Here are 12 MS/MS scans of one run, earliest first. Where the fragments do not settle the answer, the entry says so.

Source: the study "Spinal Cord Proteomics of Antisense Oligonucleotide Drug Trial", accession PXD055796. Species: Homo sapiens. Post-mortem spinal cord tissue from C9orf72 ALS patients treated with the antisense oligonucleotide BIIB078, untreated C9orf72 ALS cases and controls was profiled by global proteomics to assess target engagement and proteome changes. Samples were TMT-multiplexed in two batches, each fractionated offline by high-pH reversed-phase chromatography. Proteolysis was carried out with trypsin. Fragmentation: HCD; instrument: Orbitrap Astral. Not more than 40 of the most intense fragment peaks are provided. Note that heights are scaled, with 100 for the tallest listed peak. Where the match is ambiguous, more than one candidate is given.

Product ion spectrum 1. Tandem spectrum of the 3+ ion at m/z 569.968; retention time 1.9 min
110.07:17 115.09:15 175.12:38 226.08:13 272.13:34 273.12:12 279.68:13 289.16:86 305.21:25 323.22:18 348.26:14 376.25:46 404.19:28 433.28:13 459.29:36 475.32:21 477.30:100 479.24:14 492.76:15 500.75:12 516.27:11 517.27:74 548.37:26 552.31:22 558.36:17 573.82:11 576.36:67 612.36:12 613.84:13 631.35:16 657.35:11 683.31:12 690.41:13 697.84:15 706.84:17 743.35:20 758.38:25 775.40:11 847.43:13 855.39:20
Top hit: [TMTpro]-ATVNQ[Deamidated]DTRLDNR
How sure: leaning, 65%
Runners-up: [TMTpro]-ATVNQDTRLDN[Deamidated]R [doubtful, 25%]
Source protein: Aspartate--tRNA ligase, cytoplasmic (DARS1, P14868)
Protein's organism: Homo sapiens
Precursor neutral mass: 1706.882 Da
Annotated peaks (first sequence): b2 (477.30), y2 (289.16), y4 (517.27), b3 (576.36), b1 (376.25), y1 (175.12), b2-H2O (459.29), y2-NH3 (272.13), y3 (404.19), a3 (548.37), intact tag (305.21), b3-H2O (558.36), a1 (348.26), b4 (690.41), y8-H2O^2 (500.75)

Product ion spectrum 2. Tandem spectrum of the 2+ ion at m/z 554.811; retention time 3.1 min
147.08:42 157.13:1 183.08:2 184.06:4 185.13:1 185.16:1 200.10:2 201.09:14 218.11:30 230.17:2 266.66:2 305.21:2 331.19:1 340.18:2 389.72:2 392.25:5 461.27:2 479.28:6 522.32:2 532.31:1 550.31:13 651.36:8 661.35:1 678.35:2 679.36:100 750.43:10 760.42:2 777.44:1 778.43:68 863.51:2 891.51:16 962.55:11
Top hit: [TMTpro]-SSAEVIAQ
How sure: confident, 99%
PTMs: a TMTpro tag on the N-terminus
Source protein: Dihydropyrimidinase-related protein 2 (DPYSL2, Q16555)
Protein's organism: Homo sapiens
Precursor neutral mass: 1107.607 Da
Residues the ladder does not order: none
Annotated peaks: b4 (679.36), b5 (778.43), y1 (147.08), y2 (218.11), b6 (891.51), y2-NH3 (201.09), b3 (550.31), b7 (962.55), a5 (750.43), a4 (651.36), b2 (479.28), b1 (392.25), y2-H2O (200.10), b2-H2O (461.27), a6 (863.51), a3 (522.32), b5-H2O (760.42), intact tag (305.21), int IA-CO (157.13), b3-H2O (532.31), y3 (331.19), b4-H2O (661.35), int IA (185.13)

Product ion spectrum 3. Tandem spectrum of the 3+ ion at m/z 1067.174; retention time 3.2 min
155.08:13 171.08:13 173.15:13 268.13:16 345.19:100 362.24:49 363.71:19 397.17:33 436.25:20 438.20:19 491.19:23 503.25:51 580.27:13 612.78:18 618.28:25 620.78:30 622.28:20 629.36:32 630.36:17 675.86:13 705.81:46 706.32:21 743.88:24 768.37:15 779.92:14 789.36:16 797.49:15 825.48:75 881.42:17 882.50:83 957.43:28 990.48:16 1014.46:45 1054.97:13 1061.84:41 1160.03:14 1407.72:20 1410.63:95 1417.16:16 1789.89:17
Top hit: [TMTpro]-GPP[Oxidation]GPVGP[Oxidation]PGSNGPVGEP[Oxidation]GPEGPAGNDGTP[Oxidation]GR
How sure: doubtful, 20%
Runners-up: [TMTpro]-GP[Oxidation]PGPVGPP[Oxidation]GSNGPVGEP[Oxidation]GPEGPAGNDGTP[Oxidation]GR [doubtful, 20%]
Precursor neutral mass: 3198.500 Da
Annotated peaks (first sequence): y3 (345.19), y15 (1410.63), b7 (882.50), b6 (825.48), y5 (503.25), b1 (362.24), y15^2 (705.81), y11 (1014.46), int EP[Oxidation]GP (397.17), b4 (629.36), y13^2 (620.78), y10 (957.43), y6 (618.28), b13 (1407.72), b17 (1789.89), int PP[Oxidation]G (268.13), y8 (789.36), int GP (155.08), int P[Oxidation]G (171.08)

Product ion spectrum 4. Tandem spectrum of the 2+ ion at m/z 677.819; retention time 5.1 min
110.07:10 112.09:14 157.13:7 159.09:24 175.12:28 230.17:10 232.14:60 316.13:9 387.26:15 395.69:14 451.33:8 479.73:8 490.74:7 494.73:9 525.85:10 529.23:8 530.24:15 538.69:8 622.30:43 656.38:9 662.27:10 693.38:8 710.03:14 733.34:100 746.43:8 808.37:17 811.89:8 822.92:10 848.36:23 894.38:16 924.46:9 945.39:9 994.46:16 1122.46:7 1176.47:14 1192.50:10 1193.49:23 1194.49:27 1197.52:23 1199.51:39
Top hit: [TMTpro]-SDDWWEGR
How sure: confident, 99%
PTMs: a TMTpro tag on the N-terminus
Source protein: SLIT-ROBO Rho GTPase-activating protein 2 (SRGAP2, O75044)
Protein's organism: Homo sapiens
Precursor neutral mass: 1353.623 Da
Residues the ladder does not order: S1-D2
Annotated peaks: y5 (733.34), y2 (232.14), b3 (622.30), y1 (175.12), imm(W) (159.09), y6 (848.36), b4 (808.37), b5 (994.46), y4-NH3 (530.24), imm(R-NH3) (112.09), y7-H2O (945.39), int WE (316.13)

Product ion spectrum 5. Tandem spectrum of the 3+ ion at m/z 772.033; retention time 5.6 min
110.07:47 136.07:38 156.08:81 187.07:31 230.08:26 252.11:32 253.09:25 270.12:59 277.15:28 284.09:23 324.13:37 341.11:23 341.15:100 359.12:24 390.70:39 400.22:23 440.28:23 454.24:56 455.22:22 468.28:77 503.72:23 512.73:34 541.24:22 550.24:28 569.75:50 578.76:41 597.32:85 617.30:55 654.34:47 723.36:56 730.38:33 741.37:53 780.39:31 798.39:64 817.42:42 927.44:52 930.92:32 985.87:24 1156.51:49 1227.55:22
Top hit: [TMTpro]-YEGSGEDGGAAAQSLYIANH
How sure: confident, 99%
PTMs: a TMTpro tag on the N-terminus
Source protein: Fructose-bisphosphate aldolase C (ALDOC, P09972)
Protein's organism: Homo sapiens
Precursor neutral mass: 2313.077 Da
Residues the ladder does not order: D7-G9, A11-Q13
Annotated peaks: y3 (341.15), b2 (597.32), y1 (156.08), b1 (468.28), b5 (798.39), y2 (270.12), b4-H2O (723.36), y4 (454.24), y5 (617.30), b4 (741.37), b6 (927.44), b9 (1156.51), b3 (654.34), imm(H) (110.07), y7 (817.42), imm(Y) (136.07), y3-NH3 (324.13), y6 (730.38), y2-H2O (252.11), int EG (187.07), b5-H2O (780.39), int LY (277.15), int DGG (230.08), y2-NH3 (253.09), int GEDG (359.12), int AQSL (400.22), a1 (440.28), b10 (1227.55)

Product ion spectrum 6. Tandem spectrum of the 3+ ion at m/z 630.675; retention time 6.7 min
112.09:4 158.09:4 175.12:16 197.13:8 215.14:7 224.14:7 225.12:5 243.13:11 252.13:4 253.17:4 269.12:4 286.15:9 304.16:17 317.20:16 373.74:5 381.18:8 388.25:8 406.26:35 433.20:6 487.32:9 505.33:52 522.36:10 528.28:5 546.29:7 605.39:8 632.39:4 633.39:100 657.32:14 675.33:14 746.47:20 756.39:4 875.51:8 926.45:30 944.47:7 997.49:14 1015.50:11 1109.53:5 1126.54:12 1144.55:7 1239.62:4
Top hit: [TMTpro]-TVQIEAST[Dehydrated]VEIEER
How sure: tentative, 50%
Runners-up: [TMTpro]-TVQIEAS[Dehydrated]TVEIEER [doubtful, 30%]; [TMTpro]-TVQIEASTVE[Dehydrated]IEER [doubtful, 5%]
Source protein: Septin-2 (SEPTIN2, Q15019)
Protein's organism: Homo sapiens
Precursor neutral mass: 1889.003 Da
Annotated peaks (first sequence): b3 (633.39), b2 (505.33), b1 (406.26), y8-H2O (926.45), b4 (746.47), y2 (304.16), y1 (175.12), y9-H2O (997.49), y5 (675.33), y5-H2O (657.32), y10-H2O (1126.54), int IE (243.13), y9 (1015.50), y2-H2O (286.15), b2-H2O (487.32), a3 (605.39), b5 (875.51), y10 (1144.55), int IE-CO (215.14), y8 (944.47), y4 (546.29), y3 (433.20), y4-H2O (528.28), int IE-H2O (225.12), imm(R-NH3) (112.09), y11-H2O (1239.62), y6-H2O (756.39), y1-NH3 (158.09)

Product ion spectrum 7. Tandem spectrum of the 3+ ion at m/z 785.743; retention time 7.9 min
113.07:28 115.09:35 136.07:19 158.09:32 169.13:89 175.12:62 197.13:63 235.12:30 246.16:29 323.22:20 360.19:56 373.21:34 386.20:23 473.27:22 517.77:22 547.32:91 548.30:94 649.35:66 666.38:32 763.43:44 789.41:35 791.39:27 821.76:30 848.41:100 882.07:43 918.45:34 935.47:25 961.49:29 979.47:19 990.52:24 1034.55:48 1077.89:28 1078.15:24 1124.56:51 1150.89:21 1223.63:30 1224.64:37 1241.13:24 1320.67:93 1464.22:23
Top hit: [TMTpro]-AGDTREVPVYIGEDSTIAR picked at isotope +2
How sure: fairly confident, 90%
PTMs: a TMTpro tag on the N-terminus
Source protein: Synemin (SYNM, O15061)
Protein's organism: Homo sapiens
Precursor neutral mass: 2354.207 Da (M+2 peak)
Residues the ladder does not order: A1-D3, R5-V7, E13-D14, S15-I17
Annotated peaks: y8 (848.41), b3 (548.30), y12 (1320.67), y5 (547.32), int VP-CO (169.13), b4 (649.35), int VP (197.13), y1 (175.12), int PVY (360.19), y10 (1124.56), y11 isotope (1224.64), int STIA (373.21), y1-NH3 (158.09), y11 (1223.63), y9 (961.49), y2 (246.16), y7 (791.39), int PVYI (473.27), imm(Y) (136.07)

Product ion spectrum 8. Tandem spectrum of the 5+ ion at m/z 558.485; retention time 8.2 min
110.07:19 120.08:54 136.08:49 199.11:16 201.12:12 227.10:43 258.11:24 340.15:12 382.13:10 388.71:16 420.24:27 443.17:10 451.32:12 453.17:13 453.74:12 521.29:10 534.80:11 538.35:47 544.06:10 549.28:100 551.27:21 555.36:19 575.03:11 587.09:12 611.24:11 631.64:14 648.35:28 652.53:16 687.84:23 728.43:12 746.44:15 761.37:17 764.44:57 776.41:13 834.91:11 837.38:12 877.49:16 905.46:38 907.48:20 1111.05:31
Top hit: [TMTpro]-DEVQEVVYFSAADHEPESK[TMTpro] picked at isotope +1
How sure: confident, 99%
PTMs: a TMTpro tag on the N-terminus and a TMTpro tag on K19
Source protein: Secernin-1 (SCRN1, Q12765)
Protein's organism: Homo sapiens
Precursor neutral mass: 2787.389 Da (M+1 peak)
Residues the ladder does not order: V6-Y8, S10-E15, P16-E17
Annotated peaks: b2 (549.28), y4 (764.44), imm(F) (120.08), imm(Y) (136.08), y2 (538.35), int EP (227.10), b5 (905.46), y17-H2O^2 (1111.05), b3 (648.35), b1 (420.24), int QE (258.11), y10^2 (687.84), imm(H) (110.07), y11^2 (761.37), int EP-CO (199.11), y4-H2O (746.44), b4 (776.41), int ADHE (453.17), y1 (451.32), int DHE (382.13), int EPES (443.17), a2 (521.29)

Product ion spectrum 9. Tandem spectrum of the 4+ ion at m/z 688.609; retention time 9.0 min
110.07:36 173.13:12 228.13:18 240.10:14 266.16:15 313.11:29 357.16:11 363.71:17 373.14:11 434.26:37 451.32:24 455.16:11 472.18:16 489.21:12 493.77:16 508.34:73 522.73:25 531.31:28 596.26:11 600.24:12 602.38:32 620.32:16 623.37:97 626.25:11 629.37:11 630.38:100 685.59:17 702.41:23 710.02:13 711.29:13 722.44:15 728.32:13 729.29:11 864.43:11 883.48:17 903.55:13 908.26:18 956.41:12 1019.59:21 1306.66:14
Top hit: [TMTpro]-EPVPMQDQEQVLNDTVDGK[TMTpro] picked at isotope +1
How sure: fairly confident, 90%
PTMs: a TMTpro tag on the N-terminus and a TMTpro tag on K19
Source protein: Ras GTPase-activating protein 1 (RASA1, P20936)
Protein's organism: Homo sapiens
Precursor neutral mass: 2750.407 Da (M+1 peak)
Residues the ladder does not order: P4-T15
Annotated peaks: b3 (630.38), y3 (623.37), y2 (508.34), b1 (434.26), a3 (602.38), b2 (531.31), y1 (451.32), int QV (228.13), int PMQD (472.18), y4 (722.44), int PMQDQ (600.24), int PMQDQE (729.29), int DQE (373.14), int PMQ (357.16)

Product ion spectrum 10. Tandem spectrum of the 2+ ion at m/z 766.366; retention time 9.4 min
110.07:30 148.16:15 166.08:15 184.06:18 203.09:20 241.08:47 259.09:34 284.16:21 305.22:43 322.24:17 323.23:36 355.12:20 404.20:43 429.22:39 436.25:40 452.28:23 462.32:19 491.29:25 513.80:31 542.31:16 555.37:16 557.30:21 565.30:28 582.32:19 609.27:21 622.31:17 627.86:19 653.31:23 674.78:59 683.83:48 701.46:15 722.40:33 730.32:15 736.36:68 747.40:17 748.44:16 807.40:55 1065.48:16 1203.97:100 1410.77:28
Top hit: [TMTpro]-MEGNAEESTLF
How sure: confident, 99%
PTMs: a TMTpro tag on the N-terminus
Source protein: Clathrin heavy chain 1 (CLTC, Q00610)
Protein's organism: Homo sapiens
Precursor neutral mass: 1530.717 Da
Residues the ladder does not order: S8-L10
Annotated peaks: b4 (736.36), b5 (807.40), b1 (436.25), b2 (565.30), b3 (622.31), b7 (1065.48), y1 (166.08)

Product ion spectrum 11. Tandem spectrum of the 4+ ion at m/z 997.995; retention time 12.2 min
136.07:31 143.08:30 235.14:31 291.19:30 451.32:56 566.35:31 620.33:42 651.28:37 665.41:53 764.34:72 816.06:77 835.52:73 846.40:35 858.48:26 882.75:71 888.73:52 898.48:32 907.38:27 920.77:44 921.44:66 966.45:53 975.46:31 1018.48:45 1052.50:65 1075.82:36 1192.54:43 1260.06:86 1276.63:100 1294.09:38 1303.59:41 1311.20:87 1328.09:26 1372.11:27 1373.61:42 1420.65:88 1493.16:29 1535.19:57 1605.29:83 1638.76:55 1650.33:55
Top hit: [TMTpro]-AEDAREEEYEPEK[TMTpro]MEAEDYVMAVVDK[TMTpro] picked at isotope +1
How sure: tentative, 60%
Precursor neutral mass: 3987.951 Da (M+1 peak)
Annotated peaks: y5 (835.52), y1 (451.32), y3 (665.41), b18^3 (920.77), b3 (620.33), imm(Y) (136.07), y2 (566.35), b18-NH3^2 (1372.11)

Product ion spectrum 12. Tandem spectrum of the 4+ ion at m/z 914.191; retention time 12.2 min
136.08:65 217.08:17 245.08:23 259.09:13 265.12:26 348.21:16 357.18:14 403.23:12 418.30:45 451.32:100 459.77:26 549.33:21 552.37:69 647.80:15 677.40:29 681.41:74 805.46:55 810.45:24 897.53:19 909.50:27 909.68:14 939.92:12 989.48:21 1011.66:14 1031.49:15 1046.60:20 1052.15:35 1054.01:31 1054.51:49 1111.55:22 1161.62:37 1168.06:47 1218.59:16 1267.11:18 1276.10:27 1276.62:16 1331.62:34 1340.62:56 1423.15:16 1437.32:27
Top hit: [TMTpro]-LMQQLQDLEEC[Carbamidomethyl]REELDTDEYEETK[TMTpro] picked at isotope +1
How sure: confident, 99%
PTMs: a TMTpro tag on the N-terminus, carbamidomethylation on C11 and a TMTpro tag on K24
Source protein: Protein LZIC (LZIC, Q8WZA0)
Protein's organism: Homo sapiens
Precursor neutral mass: 3652.735 Da (M+1 peak)
Residues the ladder does not order: L5-Q6, L8-E13, L15-D16
Annotated peaks: y1 (451.32), y3 (681.41), y2 (552.37), imm(Y) (136.08), b19^2 (1340.62), b4 (805.46), b14^2 isotope (1054.51), b16^2 (1168.06), b1 (418.30), b7 (1161.62), b19-H2O^2 (1331.62), b14^2 (1054.01), b3 (677.40), b18^2 (1276.10), y4 (810.45), int DE (245.08), b13^2 (989.48), b2 (549.33), b6 (1046.60), b17^2 (1218.59), parent-NH3^4 (909.68), int LQD (357.18), int EE (259.09)